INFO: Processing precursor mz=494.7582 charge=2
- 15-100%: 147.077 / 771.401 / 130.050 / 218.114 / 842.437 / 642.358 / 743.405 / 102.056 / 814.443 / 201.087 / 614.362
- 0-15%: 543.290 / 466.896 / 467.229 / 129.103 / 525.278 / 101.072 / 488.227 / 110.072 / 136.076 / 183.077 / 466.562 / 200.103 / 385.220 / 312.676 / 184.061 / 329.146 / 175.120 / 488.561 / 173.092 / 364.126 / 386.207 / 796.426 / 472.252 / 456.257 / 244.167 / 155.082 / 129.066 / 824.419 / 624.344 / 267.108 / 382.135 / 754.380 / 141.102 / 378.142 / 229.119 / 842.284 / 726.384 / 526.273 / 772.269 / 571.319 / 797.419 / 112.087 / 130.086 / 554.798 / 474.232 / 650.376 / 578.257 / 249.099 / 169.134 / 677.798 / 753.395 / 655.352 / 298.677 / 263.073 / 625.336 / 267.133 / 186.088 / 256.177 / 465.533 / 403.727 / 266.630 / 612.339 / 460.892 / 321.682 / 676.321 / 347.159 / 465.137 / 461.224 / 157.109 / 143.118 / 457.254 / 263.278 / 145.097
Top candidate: RVEASVEAQ 99%
Calculated mass: 987.4985 Da | Mass error: +3.4 ppm | Intensity explained: 79% | Bonds covered: 7 of 8 | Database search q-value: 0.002 | Observed mass: 987.502 Da | Stretches of unproven order: R1-V2
Peak identities:
ion	m/z
y1	147.08
b7	771.40
y1-NH3	130.05
y2	218.11
b8	842.44
b6	642.36
a7	743.41
imm E	102.06
a8	814.44
y2-NH3	201.09
a6	614.36
b5	543.29
b5-H2O	525.28
imm Q	101.07
y2-H2O	200.10
b3	385.22
b6-H2O²⁺	312.68
y3-H2O	329.15
b7²⁺	386.21
b4	456.26
y1-H2O	129.07
b6-H2O	624.34
b7-NH3	754.38
int VE	229.12
imm R-NH3	112.09
b7-H2O	753.40
b6-NH3	625.34
b2	256.18
b6²⁺	321.68
y3	347.16

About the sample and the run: Protease used: trypsin. Mass spectrometer: Q Exactive. Fragmentation method: HCD.